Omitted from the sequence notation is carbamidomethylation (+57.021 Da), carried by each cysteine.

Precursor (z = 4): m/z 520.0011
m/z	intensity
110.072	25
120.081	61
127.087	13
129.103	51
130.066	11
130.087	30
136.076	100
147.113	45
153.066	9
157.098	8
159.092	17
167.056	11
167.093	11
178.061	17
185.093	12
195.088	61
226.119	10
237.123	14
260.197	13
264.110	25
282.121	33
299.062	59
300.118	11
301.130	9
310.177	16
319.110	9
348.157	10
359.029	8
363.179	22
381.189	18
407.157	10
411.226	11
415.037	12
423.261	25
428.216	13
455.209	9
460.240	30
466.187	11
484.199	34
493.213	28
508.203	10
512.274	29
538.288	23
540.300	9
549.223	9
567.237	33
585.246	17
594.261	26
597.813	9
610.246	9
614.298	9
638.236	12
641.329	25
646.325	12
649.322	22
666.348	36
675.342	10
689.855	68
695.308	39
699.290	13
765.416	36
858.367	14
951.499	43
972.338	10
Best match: HSVCTNPSDKWVQDYIK
Confidence: confident, 99%
Lower-ranked matches: n/a
Formula: C91H137N25O29S
Calculated mass: 2075.9735 Da
Matched intensity: 54%
Backbone bonds with an ion: 13 of 16
From protein: C-C motif chemokine 14 (CCL14, Q16627)
Location: 72-88
What each peak is: 147.113 (y1), 260.197 (y2), 423.261 (y3), 538.288 (y4), 666.348 (y5), 765.416 (y6), 951.499 (y7), 540.300 (y8++), 597.813 (y9++), 641.329 (y10++), 689.855 (y11++), 460.240 (y11+++), 484.199 (b4), 585.246 (b5), 699.290 (b6), 129.103 (y1-H2O), 130.087 (y1-NH3), 649.322 (y5-NH3), 466.187 (b4-H2O), 567.237 (b5-H2O), 157.098 (PS-CO internal), 185.093 (PS internal), 300.118 (PSD internal), 407.157 (QDY internal), 428.216 (PSDK internal), 614.298 (PSDKW internal), 110.072 (immonium H), 136.076 (immonium Y), 159.092 (immonium W)

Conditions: Taxonomy: Homo sapiens. Fragmentation was done with HCD.